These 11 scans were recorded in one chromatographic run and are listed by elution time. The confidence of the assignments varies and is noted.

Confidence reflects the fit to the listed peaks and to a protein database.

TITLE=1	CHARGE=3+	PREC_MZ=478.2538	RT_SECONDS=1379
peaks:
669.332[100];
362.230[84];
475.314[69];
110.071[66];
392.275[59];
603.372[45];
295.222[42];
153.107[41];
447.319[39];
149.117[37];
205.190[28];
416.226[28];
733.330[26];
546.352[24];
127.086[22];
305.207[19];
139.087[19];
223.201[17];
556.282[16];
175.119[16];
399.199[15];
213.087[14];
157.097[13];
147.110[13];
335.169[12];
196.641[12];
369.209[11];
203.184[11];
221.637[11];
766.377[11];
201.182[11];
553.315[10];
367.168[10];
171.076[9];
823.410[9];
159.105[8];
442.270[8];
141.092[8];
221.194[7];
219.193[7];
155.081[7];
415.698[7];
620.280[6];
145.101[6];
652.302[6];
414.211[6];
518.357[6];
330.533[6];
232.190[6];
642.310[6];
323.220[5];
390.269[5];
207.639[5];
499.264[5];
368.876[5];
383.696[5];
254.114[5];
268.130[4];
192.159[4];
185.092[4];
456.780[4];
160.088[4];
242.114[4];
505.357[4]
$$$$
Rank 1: [iTRAQ8plex]-GLAGPP[Oxidation]GM[Oxidation]P[Oxidation]GAR [likely]
Ions assigned: 175.119 [y(1)]; 242.114 [internal P[Oxidation]GA]; 268.130 [internal GPP[Oxidation]]; 335.169 [y(7)-CH4SO²⁺]; 362.230 [b(1)]; 367.168 [y(7)²⁺]; 383.696 [y(8)-CH4SO²⁺]; 399.199 [y(4)-NH3]; 415.698 [y(8)²⁺]; 416.226 [y(4)]; 447.319 [a(2)]; 475.314 [b(2)]; 499.264 [y(5)-CH4SO]; 518.357 [a(3)]; 546.352 [b(3)]; 556.282 [y(6)-CH4SO]; 603.372 [b(4)]; 620.280 [y(6)]; 669.332 [y(7)-CH4SO]; 733.330 [y(7)]; 766.377 [y(8)-CH4SO]

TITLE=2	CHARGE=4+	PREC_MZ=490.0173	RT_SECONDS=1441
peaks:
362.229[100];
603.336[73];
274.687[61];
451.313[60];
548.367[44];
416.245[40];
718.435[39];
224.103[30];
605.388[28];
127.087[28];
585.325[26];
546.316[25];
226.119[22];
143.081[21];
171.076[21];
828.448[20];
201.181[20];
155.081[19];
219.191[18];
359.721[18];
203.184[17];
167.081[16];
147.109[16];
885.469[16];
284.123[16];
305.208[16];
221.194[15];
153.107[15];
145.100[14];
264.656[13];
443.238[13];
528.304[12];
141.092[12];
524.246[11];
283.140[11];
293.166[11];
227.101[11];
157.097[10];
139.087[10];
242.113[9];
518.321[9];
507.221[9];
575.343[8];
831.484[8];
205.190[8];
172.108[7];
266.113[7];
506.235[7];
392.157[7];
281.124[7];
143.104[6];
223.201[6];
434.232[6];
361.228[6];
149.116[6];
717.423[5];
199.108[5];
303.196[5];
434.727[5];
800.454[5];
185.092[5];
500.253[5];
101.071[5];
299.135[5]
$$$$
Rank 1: [iTRAQ8plex]-GPSGPQGPSGP[Oxidation]P[Oxidation]GPK[iTRAQ8plex] [very likely]
Molecular formula: C71[13C]14H137N23[15N]2O27
Ions assigned: 101.071 [immonium Q]; 127.087 [internal GP-CO]; 143.081 [internal GP[Oxidation]-CO]; 155.081 [internal GP]; 157.097 [internal PS-CO]; 167.081 [internal PS-H2O]; 171.076 [internal GP[Oxidation]]; 185.092 [internal PS]; 199.108 [internal P[Oxidation]P[Oxidation]-CO]; 224.103 [internal PSG-H2O]; 226.119 [internal PQ]; 227.101 [internal P[Oxidation]P[Oxidation]]; 242.113 [internal PSG]; 274.687 [y(2)²⁺]; 283.140 [internal GPQ]; 284.123 [internal GP[Oxidation]P[Oxidation]]; 299.135 [internal GPSG]; 303.196 [y(3)²⁺]; 359.721 [y(4)²⁺]; 362.229 [b(1)]; 416.245 [y(5)²⁺]; 451.313 [y(1)]; 518.321 [a(3)]; 524.246 [internal PSGPQG]; 528.304 [b(3)-H2O]; 546.316 [b(3)]; 548.367 [y(2)]; 575.343 [a(4)]; 585.325 [b(4)-H2O]; 603.336 [b(4)]; 605.388 [y(3)]; 718.435 [y(4)]; 800.454 [a(6)]; 828.448 [b(6)]; 831.484 [y(5)]; 885.469 [b(7)]

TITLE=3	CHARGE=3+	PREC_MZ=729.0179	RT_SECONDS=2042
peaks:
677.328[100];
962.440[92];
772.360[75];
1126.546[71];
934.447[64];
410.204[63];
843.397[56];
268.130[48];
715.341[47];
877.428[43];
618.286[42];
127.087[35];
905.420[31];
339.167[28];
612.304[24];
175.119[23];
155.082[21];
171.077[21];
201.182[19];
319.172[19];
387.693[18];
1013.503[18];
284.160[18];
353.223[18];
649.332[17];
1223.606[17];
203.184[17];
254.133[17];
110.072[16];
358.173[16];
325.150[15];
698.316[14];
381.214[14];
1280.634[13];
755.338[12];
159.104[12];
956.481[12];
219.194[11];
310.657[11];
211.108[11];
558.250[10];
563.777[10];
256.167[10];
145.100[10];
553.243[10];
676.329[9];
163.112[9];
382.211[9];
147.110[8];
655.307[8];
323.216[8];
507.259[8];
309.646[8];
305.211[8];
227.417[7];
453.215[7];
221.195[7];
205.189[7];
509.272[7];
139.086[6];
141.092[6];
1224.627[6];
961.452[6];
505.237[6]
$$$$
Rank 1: [iTRAQ8plex]-GP[Oxidation]P[Oxidation]GP[Oxidation]M[Oxidation]GPP[Oxidation]GLAGPP[Oxidation]GESGR [likely]
Ions assigned: 127.087 [internal GP-CO]; 155.082 [internal GP]; 171.077 [internal P[Oxidation]G]; 175.119 [y(1)]; 211.108 [internal PP[Oxidation]]; 268.130 [internal GPP[Oxidation]]; 284.160 [internal P[Oxidation]GL]; 305.211 [cleaved tag]; 309.646 [y(6)²⁺]; 319.172 [y(3)]; 325.150 [internal GPP[Oxidation]G]; 339.167 [internal AGPP[Oxidation]]; 358.173 [y(7)²⁺]; 381.214 [internal PP[Oxidation]GL]; 505.237 [y(5)]; 507.259 [y(11)²⁺]; 509.272 [internal PP[Oxidation]GLAG]; 563.777 [y(12)²⁺]; 612.304 [y(13)²⁺]; 618.286 [y(6)]; 698.316 [y(7)-NH3]; 715.341 [y(7)]; 755.338 [y(8)-NH3]; 772.360 [y(8)]; 843.397 [y(9)]; 956.481 [y(10)]; 1013.503 [y(11)]; 1126.546 [y(12)]; 1223.606 [y(13)]; 1280.634 [y(14)]

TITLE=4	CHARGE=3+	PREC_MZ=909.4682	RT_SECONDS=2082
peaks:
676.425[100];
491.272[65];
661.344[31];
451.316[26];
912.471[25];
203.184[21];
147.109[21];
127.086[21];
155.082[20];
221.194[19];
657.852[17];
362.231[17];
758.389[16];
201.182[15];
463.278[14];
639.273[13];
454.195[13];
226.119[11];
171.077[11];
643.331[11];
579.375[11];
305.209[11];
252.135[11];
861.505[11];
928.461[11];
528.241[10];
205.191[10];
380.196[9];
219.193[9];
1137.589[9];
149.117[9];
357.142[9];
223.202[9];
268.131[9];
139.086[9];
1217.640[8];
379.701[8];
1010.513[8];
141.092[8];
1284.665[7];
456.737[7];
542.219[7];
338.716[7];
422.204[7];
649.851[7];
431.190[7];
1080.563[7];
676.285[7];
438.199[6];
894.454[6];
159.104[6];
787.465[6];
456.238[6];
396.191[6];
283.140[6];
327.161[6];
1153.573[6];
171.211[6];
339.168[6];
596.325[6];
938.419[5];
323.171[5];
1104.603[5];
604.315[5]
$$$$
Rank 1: [iTRAQ8plex]-GEP[Oxidation]GPPGPAGFAGPP[Oxidation]GADGQPGAK[iTRAQ8plex] [likely]
Ions assigned: 127.086 [internal GP-CO]; 155.082 [internal GP]; 171.077 [internal P[Oxidation]G]; 226.119 [internal QP]; 252.135 [internal GPP]; 283.140 [internal GQP]; 305.209 [cleaved tag]; 323.171 [internal PGPA]; 338.716 [y(4)²⁺]; 339.168 [internal AGPP[Oxidation]]; 357.142 [internal P[Oxidation]GAD]; 362.231 [b(1)]; 422.204 [internal P[Oxidation]GPPG]; 451.316 [y(1)]; 454.195 [internal PP[Oxidation]GAD]; 463.278 [a(2)]; 491.272 [b(2)]; 542.219 [internal P[Oxidation]GADGQ]; 579.375 [y(3)]; 604.315 [b(3)]; 643.331 [b(4)-H2O]; 657.852 [y(11)²⁺]; 661.344 [b(4)]; 676.425 [y(4)]; 758.389 [b(5)]; 787.465 [y(5)-NH3]; 861.505 [y(6)]; 894.454 [b(7)-H2O]; 912.471 [b(7)]; 1080.563 [b(9)]; 1104.603 [y(9)]; 1137.589 [b(10)]; 1217.640 [y(10)]; 1284.665 [b(11)]

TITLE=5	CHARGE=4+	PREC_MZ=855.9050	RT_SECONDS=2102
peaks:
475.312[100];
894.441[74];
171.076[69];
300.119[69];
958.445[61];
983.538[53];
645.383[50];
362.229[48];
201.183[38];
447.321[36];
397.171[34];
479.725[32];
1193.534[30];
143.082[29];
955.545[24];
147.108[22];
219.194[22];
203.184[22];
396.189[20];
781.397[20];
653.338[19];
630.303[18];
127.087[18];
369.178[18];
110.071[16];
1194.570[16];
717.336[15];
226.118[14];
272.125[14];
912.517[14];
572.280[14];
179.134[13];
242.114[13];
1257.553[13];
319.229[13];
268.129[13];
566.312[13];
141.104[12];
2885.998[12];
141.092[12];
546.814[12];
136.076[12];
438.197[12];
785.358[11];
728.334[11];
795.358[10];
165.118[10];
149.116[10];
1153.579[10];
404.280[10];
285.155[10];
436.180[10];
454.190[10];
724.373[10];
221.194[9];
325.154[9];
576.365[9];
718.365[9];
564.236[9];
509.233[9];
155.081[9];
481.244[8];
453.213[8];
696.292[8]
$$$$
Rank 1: [iTRAQ8plex]-GLP[Oxidation]GP[Oxidation]PGAP[Oxidation]GPQGFQGPP[Oxidation]GEP[Oxidation]GEP[Oxidation]GASGPM[Oxidation]GPR [long shot] / [iTRAQ8plex]-GLP[Oxidation]GPP[Oxidation]GAP[Oxidation]GPQGFQGP[Oxidation]PGEP[Oxidation]GEP[Oxidation]GASGPM[Oxidation]GPR [long shot]
Too few site-determining ions to place the modification firmly.
Ions assigned (best match): 226.118 [internal PGA]; 242.114 [internal GAP[Oxidation]]; 268.129 [internal GP[Oxidation]P]; 300.119 [internal P[Oxidation]GE]; 325.154 [internal GP[Oxidation]PG]; 362.229 [b(1)]; 396.189 [internal P[Oxidation]GPQ]; 397.171 [internal PP[Oxidation]GE]; 438.197 [internal P[Oxidation]GP[Oxidation]PG]; 447.321 [a(2)]; 475.312 [b(2)]; 479.725 [y(10)²⁺]; 509.233 [internal P[Oxidation]GP[Oxidation]PGA]; 564.236 [y(12)-NH3²⁺]; 630.303 [y(6)]; 645.383 [b(4)]; 653.338 [y(7)-CH4SO]; 717.336 [y(7)]; 724.373 [y(8)-CH4SO]; 781.397 [y(9)-CH4SO]; 894.441 [y(10)-CH4SO]; 912.517 [b(7)]; 958.445 [y(10)]; 983.538 [b(8)]; 1257.553 [y(13)]

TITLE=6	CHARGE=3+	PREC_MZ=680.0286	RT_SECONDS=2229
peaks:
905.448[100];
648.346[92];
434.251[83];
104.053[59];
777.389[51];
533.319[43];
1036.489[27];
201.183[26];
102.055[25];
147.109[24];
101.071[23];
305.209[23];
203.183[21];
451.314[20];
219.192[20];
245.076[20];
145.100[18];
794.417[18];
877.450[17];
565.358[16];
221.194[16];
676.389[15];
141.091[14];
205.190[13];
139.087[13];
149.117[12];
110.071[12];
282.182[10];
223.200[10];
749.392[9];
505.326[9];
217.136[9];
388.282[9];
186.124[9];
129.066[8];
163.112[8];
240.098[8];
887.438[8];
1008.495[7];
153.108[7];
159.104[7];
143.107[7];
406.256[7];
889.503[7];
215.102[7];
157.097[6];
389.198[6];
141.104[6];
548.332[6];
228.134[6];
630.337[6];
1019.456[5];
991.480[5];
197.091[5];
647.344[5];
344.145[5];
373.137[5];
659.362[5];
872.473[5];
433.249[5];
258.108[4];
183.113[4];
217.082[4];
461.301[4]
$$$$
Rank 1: [iTRAQ8plex]-EVDEQMLNVQ[Ammonia-loss]NK[iTRAQ8plex] [likely]
Ions assigned: 101.071 [immonium Q]; 102.055 [immonium E]; 104.053 [immonium M]; 215.102 [internal VD]; 217.082 [internal DE-CO]; 228.134 [internal LN]; 240.098 [internal EQ-H2O]; 245.076 [internal DE]; 258.108 [internal EQ]; 305.209 [cleaved tag]; 344.145 [internal VDE]; 406.256 [a(1)]; 434.251 [b(1)]; 451.314 [y(1)]; 505.326 [a(2)]; 533.319 [b(2)]; 548.332 [y(2)-NH3]; 565.358 [y(2)]; 630.337 [b(3)-H2O]; 648.346 [b(3)]; 659.362 [y(3)-NH3]; 676.389 [y(3)]; 749.392 [a(4)]; 777.389 [b(4)]; 872.473 [y(5)-NH3]; 877.450 [a(5)]; 887.438 [b(5)-H2O]; 889.503 [y(5)]; 905.448 [b(5)]; 1008.495 [a(6)]; 1019.456 [b(6)-NH3]; 1036.489 [b(6)]

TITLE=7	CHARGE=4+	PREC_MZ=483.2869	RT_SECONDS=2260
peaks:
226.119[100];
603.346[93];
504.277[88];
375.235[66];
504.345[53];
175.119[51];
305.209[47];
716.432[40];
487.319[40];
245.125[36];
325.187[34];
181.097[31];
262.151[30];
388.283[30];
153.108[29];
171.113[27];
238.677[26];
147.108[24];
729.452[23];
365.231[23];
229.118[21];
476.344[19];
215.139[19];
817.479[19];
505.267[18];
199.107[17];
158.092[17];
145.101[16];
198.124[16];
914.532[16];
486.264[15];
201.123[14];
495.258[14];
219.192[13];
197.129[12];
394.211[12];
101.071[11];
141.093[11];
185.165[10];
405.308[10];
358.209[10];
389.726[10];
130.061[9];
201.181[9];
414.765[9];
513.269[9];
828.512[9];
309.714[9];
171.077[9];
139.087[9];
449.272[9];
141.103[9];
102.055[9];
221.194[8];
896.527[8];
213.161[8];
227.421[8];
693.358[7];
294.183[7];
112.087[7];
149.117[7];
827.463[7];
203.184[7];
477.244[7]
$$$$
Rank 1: [iTRAQ8plex]-KAPQVSTPTLVEISR [likely] / K[iTRAQ8plex]APQVSTPTLVEISR [long shot]
Too few site-determining ions to place the modification firmly.
Ions assigned (best match): 101.071 [immonium Q]; 102.055 [immonium E]; 112.087 [immonium R-NH3]; 158.092 [y(1)-NH3]; 171.113 [internal TP-CO]; 175.119 [y(1)]; 181.097 [internal TP-H2O]; 185.165 [internal LV-CO]; 197.129 [internal TL-H2O]; 198.124 [internal PQ-CO]; 199.107 [internal TP]; 201.123 [internal IS]; 213.161 [internal LV]; 215.139 [internal TL]; 226.119 [internal PQ]; 229.118 [internal VE]; 245.125 [y(2)-NH3]; 262.151 [y(2)]; 325.187 [internal PQV]; 358.209 [y(3)-NH3]; 365.231 [b(4)²⁺]; 375.235 [y(3)]; 405.308 [a(1)]; 414.765 [b(5)²⁺]; 449.272 [b(6)-H2O²⁺]; 486.264 [y(4)-H2O]; 487.319 [b(2)-NH3]; 504.277 [y(4)]; 504.345 [b(2)]; 513.269 [internal PQVST]; 603.346 [y(5)]; 716.432 [y(6)]; 729.452 [b(4)]; 817.479 [y(7)]; 896.527 [y(8)-H2O]; 914.532 [y(8)]

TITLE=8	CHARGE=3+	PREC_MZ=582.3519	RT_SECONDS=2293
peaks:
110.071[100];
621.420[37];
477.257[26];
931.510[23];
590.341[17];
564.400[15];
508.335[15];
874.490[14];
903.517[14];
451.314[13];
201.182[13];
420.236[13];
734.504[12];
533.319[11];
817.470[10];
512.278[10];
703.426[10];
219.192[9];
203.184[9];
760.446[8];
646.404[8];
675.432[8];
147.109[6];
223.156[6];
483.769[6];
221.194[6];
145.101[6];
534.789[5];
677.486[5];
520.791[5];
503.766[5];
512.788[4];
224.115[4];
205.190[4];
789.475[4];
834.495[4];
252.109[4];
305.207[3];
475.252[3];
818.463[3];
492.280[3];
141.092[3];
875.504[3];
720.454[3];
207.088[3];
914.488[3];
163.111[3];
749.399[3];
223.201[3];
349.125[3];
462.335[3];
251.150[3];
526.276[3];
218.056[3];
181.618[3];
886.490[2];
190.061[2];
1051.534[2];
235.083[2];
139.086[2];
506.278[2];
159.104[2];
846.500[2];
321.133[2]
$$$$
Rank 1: [iTRAQ8plex]-D[Carbamidomethyl]LLNNHILK[iTRAQ8plex] [likely] / [iTRAQ8plex]-DLLNNH[Carbamidomethyl]ILK[iTRAQ8plex] [long shot]
Too few site-determining ions to place the modification firmly.
Ions assigned (best match): 110.071 [immonium H]; 223.156 [internal HI-CO]; 224.115 [internal NH-CO]; 251.150 [internal HI]; 252.109 [internal NH]; 451.314 [y(1)]; 477.257 [b(1)]; 526.276 [b(6)-NH3²⁺]; 534.789 [b(6)²⁺]; 564.400 [y(2)]; 590.341 [b(2)]; 675.432 [a(3)]; 677.486 [y(3)]; 703.426 [b(3)]; 789.475 [a(4)]; 817.470 [b(4)]; 903.517 [a(5)]; 914.488 [b(5)-NH3]; 931.510 [b(5)]; 1051.534 [b(6)-NH3]

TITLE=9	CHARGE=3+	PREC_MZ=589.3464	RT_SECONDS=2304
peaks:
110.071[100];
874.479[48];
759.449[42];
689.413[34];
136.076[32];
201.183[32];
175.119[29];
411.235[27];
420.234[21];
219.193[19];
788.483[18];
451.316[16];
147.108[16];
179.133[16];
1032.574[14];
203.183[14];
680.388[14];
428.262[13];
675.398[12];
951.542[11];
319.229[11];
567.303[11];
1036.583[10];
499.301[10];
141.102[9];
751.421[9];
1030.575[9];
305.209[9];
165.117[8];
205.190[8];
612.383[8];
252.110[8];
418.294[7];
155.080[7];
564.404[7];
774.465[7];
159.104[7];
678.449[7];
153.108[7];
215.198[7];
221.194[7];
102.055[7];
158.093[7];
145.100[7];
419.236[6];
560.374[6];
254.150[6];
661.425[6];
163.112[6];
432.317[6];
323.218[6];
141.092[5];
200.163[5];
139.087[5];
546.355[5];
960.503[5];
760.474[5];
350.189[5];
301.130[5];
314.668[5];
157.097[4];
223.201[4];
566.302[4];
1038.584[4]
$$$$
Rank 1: [iTRAQ8plex]-IGAE[Methyl]VYHNLK[iTRAQ8plex] [very likely]
Molecular formula: C67[13C]14H132N20[15N]2O21
Ions assigned: 110.071 [immonium H]; 136.076 [immonium Y]; 418.294 [b(1)]; 451.316 [y(1)]; 546.355 [b(3)]; 564.404 [y(2)]; 661.425 [y(3)-NH3]; 678.449 [y(3)]; 689.413 [b(4)]; 788.483 [b(5)]; 951.542 [b(6)]

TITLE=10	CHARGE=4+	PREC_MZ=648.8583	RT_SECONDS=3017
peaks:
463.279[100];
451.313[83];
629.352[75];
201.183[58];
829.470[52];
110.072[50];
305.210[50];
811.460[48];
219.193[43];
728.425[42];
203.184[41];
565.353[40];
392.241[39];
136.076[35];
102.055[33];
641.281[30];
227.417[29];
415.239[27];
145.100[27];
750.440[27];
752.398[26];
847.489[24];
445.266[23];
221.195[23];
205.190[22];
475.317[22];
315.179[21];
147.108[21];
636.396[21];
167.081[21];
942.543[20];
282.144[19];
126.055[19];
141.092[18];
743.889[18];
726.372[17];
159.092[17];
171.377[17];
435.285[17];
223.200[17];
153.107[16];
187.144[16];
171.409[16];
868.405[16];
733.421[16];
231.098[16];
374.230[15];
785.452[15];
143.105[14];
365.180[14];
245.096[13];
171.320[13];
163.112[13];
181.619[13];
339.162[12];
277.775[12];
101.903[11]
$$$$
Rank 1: [iTRAQ8plex]-SAPS[Dehydrated]VTLFPPSTEELNANK[iTRAQ8plex] [likely]
Ions assigned: 102.055 [immonium E]; 167.081 [internal PS[Dehydrated]]; 231.098 [internal TE]; 282.144 [internal PPS]; 305.210 [cleaved tag]; 392.241 [b(1)]; 435.285 [a(2)]; 445.266 [b(2)-H2O]; 451.313 [y(1)]; 463.279 [b(2)]; 565.353 [y(2)]; 629.352 [b(4)]; 636.396 [y(3)]; 728.425 [b(5)]; 733.421 [y(4)-NH3]; 743.889 [y(11)-NH3²⁺]; 750.440 [y(4)]; 752.398 [y(11)²⁺]; 811.460 [b(6)-H2O]; 829.470 [b(6)]; 942.543 [b(7)]

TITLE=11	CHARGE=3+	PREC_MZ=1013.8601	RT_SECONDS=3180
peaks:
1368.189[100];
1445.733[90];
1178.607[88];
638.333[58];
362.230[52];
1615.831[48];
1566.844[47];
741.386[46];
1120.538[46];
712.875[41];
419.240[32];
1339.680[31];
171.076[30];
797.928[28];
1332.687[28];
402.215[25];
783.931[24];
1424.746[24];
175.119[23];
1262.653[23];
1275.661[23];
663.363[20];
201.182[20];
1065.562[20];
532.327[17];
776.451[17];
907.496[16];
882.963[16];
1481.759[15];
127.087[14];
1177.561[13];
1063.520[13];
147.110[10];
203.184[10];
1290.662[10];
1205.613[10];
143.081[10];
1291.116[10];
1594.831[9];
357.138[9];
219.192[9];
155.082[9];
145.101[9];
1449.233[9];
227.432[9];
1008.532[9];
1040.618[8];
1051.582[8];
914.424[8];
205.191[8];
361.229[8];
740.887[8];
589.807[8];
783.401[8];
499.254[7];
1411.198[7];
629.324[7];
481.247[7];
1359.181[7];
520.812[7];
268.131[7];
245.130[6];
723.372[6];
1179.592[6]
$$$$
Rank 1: unknown

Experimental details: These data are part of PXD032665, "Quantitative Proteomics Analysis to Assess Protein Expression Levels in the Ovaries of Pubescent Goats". The sample under study is from Capra hircus. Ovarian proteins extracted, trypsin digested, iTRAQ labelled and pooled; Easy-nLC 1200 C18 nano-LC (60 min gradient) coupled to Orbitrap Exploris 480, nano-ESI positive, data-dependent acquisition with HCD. The sample: strain: Anhui white goat; material: ovary; itraq mix: prepubertal and pubertal ovaries. The enzyme used for digestion was trypsin.